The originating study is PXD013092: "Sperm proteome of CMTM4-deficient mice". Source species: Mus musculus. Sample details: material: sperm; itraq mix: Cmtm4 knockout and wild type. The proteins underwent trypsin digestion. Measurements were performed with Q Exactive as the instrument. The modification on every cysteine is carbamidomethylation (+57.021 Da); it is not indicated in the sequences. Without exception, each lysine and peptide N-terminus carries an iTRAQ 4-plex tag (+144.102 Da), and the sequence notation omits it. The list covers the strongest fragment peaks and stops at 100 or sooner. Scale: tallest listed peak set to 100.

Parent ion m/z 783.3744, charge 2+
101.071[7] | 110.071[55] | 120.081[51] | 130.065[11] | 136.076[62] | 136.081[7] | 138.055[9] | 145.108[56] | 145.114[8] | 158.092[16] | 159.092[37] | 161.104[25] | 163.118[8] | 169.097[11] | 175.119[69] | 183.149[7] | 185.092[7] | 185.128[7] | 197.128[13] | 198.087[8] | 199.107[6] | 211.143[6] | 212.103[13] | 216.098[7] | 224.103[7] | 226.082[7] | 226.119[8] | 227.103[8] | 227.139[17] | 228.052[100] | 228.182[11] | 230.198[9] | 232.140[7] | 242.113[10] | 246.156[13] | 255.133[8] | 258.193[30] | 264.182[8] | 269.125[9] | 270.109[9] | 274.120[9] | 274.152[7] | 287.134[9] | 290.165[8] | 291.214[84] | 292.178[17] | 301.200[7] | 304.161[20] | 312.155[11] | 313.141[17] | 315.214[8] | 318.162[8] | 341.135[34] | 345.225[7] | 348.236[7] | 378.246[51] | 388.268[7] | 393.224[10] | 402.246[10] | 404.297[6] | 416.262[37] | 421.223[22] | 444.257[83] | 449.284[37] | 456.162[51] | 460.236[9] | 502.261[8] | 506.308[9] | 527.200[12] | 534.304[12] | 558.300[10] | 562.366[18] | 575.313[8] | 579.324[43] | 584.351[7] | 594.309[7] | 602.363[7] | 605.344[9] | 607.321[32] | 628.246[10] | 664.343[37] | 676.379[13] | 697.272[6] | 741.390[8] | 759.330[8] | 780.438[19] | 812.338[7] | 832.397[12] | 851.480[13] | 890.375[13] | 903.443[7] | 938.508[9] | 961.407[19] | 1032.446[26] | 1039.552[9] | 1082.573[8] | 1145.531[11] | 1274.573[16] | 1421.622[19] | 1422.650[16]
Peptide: FEIAAMYYEER
Chance of being right: 99%
Chemical formula: C69[13C]3H104N15[15N]O21S | Calculated mass: 1564.7354 Da | Matched intensity: 27% | From protein: Cilia- and flagella-associated protein 70 (Cfap70, D3YVL2) | Location: 650-660 | Species: Mus musculus
Fragment annotation: 175.119 = y_1, 136.076 = imm. Y, 145.108 = cleaved tag, 120.081 = imm. F, 1032.446 = y_8, 421.223 = b_2, 304.161 = y_2, 961.407 = y_7, 292.178 = b_1, 1274.573 = y_10, 158.092 = y_1-NH3, 676.379 = b_5, 890.375 = y_6, 534.304 = b_3, 1145.531 = y_9, 393.224 = a_2, 605.344 = b_4, 274.120 = internal-AAM, 287.134 = y_2-NH3, 506.308 = a_3, 759.330 = y_5, 264.182 = a_1